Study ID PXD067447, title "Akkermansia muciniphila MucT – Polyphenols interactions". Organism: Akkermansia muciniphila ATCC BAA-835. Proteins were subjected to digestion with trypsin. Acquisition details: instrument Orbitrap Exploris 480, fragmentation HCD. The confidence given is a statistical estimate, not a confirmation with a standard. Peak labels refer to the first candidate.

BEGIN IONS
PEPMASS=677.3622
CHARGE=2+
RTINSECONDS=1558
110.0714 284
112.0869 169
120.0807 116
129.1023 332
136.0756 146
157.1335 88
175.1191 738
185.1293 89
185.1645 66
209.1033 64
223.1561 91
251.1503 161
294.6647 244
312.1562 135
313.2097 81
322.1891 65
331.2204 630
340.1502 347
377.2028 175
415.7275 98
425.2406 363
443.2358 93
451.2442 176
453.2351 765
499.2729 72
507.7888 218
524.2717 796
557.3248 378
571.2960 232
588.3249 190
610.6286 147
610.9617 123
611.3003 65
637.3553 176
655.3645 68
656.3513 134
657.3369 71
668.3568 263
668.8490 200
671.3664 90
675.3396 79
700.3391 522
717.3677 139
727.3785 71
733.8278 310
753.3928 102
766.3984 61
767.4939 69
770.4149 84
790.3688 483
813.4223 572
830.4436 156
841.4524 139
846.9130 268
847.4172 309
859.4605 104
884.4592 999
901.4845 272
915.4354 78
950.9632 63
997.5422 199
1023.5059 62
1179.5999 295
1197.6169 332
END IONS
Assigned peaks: imm(R-NH3) (112.09) | internal-IA-CO (157.13) | y1 (175.12) | internal-IA (185.13) | a3 (312.16) | y2-H2O (313.21) | y2 (331.22) | b3 (340.15) | y6^2 (415.73) | a4 (425.24) | y3-NH3 (443.24) | y7^2 (451.24) | b4 (453.24) | y8-NH3^2 (499.27) | y8^2 (507.79) | b5 (524.27) | y9^2 (557.32) | y4-NH3 (571.30) | y4 (588.32) | b6 (637.36) | precursor-H2O^2 (668.36) | precursor-NH3^2 (668.85) | y5-NH3 (700.34) | y5 (717.37) | b7 (766.40) | y6-NH3 (813.42) | y6 (830.44) | y7-NH3 (884.46) | y7 (901.48) | y8-NH3 (997.54) | b9 (1023.51) | b10 (1179.60)
Rank 1: [-17.0265]-QEVIALEQERR, very strong
Mods: cyclisation to pyroglutamate on the N-terminus
Molecular formula: C57H96N18O20
Calculated monoisotopic mass: 1352.7048 Da
Error: +3.7 ppm
Intensity explained: 66%
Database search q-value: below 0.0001
Protein's organism: Akkermansia muciniphila
Stretches of unproven order: Q1-E2, Q8-E9